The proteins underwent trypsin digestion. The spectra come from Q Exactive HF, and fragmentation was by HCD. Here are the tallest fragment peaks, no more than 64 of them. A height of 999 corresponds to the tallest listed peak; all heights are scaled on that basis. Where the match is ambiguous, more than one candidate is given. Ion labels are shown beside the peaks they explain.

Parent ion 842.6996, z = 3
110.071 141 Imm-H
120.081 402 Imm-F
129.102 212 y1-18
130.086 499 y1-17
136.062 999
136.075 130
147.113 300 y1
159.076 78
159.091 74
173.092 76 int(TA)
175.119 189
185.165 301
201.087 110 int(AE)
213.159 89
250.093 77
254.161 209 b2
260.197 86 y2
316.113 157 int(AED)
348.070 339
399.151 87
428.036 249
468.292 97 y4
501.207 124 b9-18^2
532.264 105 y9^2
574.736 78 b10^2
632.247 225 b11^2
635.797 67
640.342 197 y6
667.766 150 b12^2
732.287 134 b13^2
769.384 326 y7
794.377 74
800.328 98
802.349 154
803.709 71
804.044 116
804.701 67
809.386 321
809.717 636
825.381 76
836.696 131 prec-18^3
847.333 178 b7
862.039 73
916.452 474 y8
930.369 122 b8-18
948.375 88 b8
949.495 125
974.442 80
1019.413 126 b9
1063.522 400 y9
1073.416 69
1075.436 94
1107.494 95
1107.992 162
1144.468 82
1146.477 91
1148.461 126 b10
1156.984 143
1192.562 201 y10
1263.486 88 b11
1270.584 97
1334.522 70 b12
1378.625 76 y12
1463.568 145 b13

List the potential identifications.
RPPDS[+79.9663]DVTAEDAEFFEGDHALK
Conf.: almost certain

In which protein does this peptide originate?
RNA polymerase sigma-H factor (algU, Q06198), residues 93 to 114.

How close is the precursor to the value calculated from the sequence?
The m/z calculates to 842.6989, so the error is +0.9 ppm.

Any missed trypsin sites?
None present.

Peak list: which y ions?
y1, y2, y4, y6, y7, y8, y9, y10 and y12.